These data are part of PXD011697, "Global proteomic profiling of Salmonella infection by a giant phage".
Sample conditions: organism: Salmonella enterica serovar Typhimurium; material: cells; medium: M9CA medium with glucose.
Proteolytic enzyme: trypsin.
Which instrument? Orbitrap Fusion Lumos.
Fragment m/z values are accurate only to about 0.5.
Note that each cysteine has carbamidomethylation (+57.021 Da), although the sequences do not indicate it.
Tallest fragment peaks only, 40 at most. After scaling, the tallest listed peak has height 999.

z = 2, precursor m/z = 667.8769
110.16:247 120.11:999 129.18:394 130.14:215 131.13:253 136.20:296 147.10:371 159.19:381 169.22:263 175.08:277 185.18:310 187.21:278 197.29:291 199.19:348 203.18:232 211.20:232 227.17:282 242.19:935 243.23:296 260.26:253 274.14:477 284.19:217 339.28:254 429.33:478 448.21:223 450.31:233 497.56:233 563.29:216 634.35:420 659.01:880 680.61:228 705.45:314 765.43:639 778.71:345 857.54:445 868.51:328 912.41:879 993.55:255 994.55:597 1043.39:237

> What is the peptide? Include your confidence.
QPLQYLNAFIK
Confidence in the match: 98%
Alternatives: n/a

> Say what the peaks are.
147.10  y1
260.26  y2
705.45  y6
868.51  y7
339.28  b3
857.54  b7
129.18  y1-H2O
242.19  y2-H2O
450.31  b4-NH3
659.01  prec-H2O++
120.11  immonium F
136.20  immonium Y

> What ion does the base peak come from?
Peak m/z 120.11 -> immonium F: the immonium ion of phenylalanine.

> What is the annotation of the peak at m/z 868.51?
Assignment for m/z 868.51: y7, i.e. the last 7 residues (YLNAFIK), charge 1+.

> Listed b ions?
b3 and b7.

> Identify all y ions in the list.
y1, y2, y6 and y7.